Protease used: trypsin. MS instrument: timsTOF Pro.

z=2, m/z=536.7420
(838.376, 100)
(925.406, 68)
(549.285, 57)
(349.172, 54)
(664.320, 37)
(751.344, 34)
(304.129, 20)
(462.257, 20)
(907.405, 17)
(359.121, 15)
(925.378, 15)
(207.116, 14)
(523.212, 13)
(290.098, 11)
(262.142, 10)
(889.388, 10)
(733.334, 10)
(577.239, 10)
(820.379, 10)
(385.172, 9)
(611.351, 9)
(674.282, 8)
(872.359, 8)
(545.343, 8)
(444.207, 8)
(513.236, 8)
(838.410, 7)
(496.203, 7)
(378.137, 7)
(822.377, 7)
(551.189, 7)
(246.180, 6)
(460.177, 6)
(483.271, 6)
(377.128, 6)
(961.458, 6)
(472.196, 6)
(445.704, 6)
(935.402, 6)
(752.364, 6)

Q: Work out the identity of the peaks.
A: 262.14: y2+ | 349.17: y3+ | 462.26: y4+ | 549.29: y5+ | 664.32: y6+ | 751.34: y7+ | 838.38: y8+ | 925.41: y9+ | 733.33: y7-H2O+ | 820.38: y8-H2O+ | 907.41: y9-H2O+ | 304.13: b3-H2O+ | 207.12: a2+ | 290.10: int(SSD) | 377.13: int(SSSD)

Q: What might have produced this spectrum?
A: FSSSDSISDK (near certain)

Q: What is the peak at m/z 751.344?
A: The signal at m/z 751.344 is annotated y7+: the last 7 residues (SDSISDK), charge 1+.

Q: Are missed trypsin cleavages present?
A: The peptide contains none.

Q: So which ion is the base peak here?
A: The ion observed at m/z 838.376 is y8+. It represents the last 8 residues (SSDSISDK), charge 1+.

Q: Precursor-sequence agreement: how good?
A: The expected m/z is 536.7433, making the error -2.4 ppm.